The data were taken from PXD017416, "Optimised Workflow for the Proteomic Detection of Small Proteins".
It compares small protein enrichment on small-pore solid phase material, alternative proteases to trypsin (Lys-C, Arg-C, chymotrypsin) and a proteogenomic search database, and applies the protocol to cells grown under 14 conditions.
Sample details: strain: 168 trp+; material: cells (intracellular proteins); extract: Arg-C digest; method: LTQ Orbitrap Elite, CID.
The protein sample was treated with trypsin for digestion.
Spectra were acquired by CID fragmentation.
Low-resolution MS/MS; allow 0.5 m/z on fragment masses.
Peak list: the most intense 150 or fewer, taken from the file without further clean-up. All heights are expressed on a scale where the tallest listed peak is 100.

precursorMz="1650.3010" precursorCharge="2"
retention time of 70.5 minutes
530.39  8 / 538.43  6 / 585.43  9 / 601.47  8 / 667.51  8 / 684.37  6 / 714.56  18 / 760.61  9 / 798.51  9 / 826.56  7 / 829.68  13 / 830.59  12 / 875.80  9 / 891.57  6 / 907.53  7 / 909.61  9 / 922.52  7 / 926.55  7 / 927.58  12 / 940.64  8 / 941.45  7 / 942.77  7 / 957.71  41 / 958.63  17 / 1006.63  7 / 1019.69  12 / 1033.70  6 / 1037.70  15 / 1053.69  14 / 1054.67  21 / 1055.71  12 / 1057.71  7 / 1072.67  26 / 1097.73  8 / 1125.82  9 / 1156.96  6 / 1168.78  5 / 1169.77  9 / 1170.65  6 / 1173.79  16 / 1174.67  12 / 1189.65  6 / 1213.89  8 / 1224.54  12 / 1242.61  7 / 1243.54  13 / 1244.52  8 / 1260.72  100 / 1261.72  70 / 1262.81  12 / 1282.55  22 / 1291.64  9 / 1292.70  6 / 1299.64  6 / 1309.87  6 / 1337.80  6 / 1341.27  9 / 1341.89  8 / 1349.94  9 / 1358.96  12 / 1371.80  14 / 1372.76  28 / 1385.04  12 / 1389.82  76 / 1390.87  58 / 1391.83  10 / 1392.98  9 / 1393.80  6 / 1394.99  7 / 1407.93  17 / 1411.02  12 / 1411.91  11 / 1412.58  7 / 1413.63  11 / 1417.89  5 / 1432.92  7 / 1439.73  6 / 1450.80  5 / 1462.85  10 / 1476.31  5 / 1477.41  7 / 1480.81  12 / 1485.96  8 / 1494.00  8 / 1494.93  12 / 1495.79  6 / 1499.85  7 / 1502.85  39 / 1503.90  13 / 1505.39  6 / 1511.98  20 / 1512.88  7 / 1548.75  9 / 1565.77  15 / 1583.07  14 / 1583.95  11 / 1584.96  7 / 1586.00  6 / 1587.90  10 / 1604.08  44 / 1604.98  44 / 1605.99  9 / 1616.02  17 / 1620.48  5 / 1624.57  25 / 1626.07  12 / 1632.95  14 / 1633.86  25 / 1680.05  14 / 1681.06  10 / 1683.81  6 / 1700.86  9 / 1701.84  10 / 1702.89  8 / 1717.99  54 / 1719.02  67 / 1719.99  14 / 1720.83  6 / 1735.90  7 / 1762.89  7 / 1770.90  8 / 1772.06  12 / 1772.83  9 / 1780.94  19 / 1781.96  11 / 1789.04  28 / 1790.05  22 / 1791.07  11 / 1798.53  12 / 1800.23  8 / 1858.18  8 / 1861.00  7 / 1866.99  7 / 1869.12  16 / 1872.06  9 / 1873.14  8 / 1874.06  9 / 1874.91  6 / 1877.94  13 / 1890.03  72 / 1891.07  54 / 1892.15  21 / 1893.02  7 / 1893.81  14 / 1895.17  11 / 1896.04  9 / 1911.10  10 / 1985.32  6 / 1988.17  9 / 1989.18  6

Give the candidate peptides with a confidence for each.
1) DLLQDVNQQLDQTANTLESTDQDIANQIR, probability 0.99

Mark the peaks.
530.39 = y4; 601.47 = y5; 714.56 = y6; 829.68 = y7; 957.71 = y8; 1072.67 = y9; 1173.79 = y10; 1260.72 = y11; 1389.82 = y12; 1502.85 = y13; 1604.08 = y14; 1717.99 = y15; 1789.04 = y16; 1890.03 = y17; 585.43 = b5; 684.37 = b6; 798.51 = b7; 926.55 = b8; 1054.67 = b9; 1511.98 = b13; 1911.10 = b17; 940.64 = y8-NH3; 1371.80 = y12-H2O; 1372.76 = y12-NH3; 1872.06 = y17-H2O; 667.51 = b6-NH3; 909.61 = b8-NH3; 1037.70 = b9-NH3; 1494.93 = b13-NH3; 1780.94 = b16-NH3; 958.63 = y8 isotope; 1055.71 = b9 isotope; 1174.67 = y10 isotope; 1261.72 = y11 isotope; 1390.87 = y12 isotope; 1495.79 = b13-NH3 isotope; 1503.90 = y13 isotope; 1512.88 = b13 isotope; 1604.98 = y14 isotope; 1719.02 = y15 isotope; 1781.96 = b16-NH3 isotope; 1790.05 = y16 isotope; 1873.14 = y17-H2O isotope; 1891.07 = y17 isotope

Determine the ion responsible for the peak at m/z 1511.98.
m/z 1511.98 is due to b13, that is, the first 13 residues (DLLQDVNQQLDQT), charge 1+.

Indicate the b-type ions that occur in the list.
b5, b6, b7, b8, b9, b13 and b17.